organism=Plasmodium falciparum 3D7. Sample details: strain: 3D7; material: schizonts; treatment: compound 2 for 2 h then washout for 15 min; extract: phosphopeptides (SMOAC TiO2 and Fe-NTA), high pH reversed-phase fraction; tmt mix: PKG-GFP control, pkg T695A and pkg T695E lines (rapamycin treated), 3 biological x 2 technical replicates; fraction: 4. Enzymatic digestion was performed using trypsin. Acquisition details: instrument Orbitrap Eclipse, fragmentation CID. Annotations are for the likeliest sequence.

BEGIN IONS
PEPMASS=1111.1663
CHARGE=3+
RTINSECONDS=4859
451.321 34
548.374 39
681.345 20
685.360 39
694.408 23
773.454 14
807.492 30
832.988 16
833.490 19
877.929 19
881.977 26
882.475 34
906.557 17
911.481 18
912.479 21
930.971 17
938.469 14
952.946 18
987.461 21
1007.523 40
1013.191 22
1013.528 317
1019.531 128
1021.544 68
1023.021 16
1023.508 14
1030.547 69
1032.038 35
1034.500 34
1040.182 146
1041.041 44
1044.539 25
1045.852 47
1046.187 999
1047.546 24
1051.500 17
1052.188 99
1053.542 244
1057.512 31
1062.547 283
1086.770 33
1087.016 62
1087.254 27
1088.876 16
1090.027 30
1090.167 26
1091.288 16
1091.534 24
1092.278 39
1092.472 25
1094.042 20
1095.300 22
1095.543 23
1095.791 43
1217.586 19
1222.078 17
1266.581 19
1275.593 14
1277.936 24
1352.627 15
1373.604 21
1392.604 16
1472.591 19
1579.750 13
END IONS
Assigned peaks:
- y1 +K[TMTpro], 451.321
- y3 +NE, 694.408
- y4 +L, 807.492
- y5 +V, 906.557
- y10++, 930.971
- b3 +[TMTpro]-QHD, 685.360
- y10-H3PO4++, 881.977
- b9-H3PO4, 1373.604
- y10-H3PO4++ 13C, 882.475
Best hit: [TMTpro]-QHDENNFS[Phospho]DK[TMTpro]S[Phospho]GS[Phospho]MVLNEK[TMTpro]
Match probability: 75%